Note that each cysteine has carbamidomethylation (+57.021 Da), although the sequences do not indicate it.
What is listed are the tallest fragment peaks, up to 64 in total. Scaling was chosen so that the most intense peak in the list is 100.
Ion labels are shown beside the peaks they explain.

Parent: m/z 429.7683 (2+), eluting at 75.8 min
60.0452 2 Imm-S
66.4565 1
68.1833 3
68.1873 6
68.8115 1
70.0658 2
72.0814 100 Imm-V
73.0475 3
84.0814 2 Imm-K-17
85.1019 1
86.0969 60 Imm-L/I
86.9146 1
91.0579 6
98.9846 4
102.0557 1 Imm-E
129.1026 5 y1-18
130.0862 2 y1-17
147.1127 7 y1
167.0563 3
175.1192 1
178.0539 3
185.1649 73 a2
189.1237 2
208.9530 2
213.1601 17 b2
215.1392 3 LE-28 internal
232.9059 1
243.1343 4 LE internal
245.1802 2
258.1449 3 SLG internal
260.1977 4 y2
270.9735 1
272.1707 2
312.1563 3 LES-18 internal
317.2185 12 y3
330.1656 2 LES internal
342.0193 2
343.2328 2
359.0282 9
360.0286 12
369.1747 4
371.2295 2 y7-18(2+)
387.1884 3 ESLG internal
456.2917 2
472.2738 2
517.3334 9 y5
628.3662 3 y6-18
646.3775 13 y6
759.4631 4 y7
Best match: VLESLGLK
Est. probability: 99%
Molecular formula: C39H71N9O12
Calculated mass: 857.5222 Da
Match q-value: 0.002
From protein: Large ribosomal subunit protein uL30m (CHLRE_05g234659v5, A0A2K3DSP9)
Position in protein: 31-38
Organism: Chlamydomonas reinhardtii

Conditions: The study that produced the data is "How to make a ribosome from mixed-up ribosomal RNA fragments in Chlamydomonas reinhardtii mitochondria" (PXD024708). Sample from Chlamydomonas reinhardtii. The proteins were cleaved with trypsin. Spectrometer: Q Exactive.